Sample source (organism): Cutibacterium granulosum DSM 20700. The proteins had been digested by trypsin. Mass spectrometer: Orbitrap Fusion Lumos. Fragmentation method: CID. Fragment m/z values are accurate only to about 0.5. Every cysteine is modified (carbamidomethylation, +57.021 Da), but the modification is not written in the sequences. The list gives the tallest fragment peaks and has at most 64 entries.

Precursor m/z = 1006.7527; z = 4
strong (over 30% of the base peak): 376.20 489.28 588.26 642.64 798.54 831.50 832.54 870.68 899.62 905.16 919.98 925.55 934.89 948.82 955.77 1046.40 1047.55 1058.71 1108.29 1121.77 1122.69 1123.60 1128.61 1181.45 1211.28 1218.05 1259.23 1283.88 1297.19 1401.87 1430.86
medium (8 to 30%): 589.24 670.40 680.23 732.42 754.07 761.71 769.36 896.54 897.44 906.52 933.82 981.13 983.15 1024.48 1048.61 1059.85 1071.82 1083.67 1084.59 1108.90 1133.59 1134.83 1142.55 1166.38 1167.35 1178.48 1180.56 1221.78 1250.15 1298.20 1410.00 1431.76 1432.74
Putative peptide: AADEVIAGKLDAEFPLVVFQTGSGTQSNMNTNEVISNR isolated at M+1 [85%]
PTMs: none
Explained intensity: 43%
Cleavages seen: 13 of 37
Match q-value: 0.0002
Protein match: Fumarate hydratase class II (fumC, U1FE75)
Location: 78-115
Species: Cutibacterium granulosum
Observed mass: 4022.982 Da (M+1 peak)
Residues whose order the peaks leave open: A1-A7, G8-D11, A12-E13, P15-V17, F19-T21, G22-T25, Q26-M29, N30-T31, N32-E33, S36-R38
Peak labels: 489.28 is y4, 905.16 is y17++, 376.20 is y3, 1297.19 is y24++, 870.68 is b17++, 1430.86 is b14, 1046.40 is y9, 642.64 is b13++, 1108.29 is b21++, 588.26 is y5, 831.50 is y7, 1259.23 is b25++, 919.98 is b18++, 1047.55 is y9 iso1, 1142.55 is y21++ or y32+++, 670.40 is b7, 1133.59 is y21-H2O++, 589.24 is y5 iso1, 1431.76 is b14 iso1, 1083.67 is b11, 1250.15 is b25-H2O++ or y35-H2O+++, 754.07 is y13++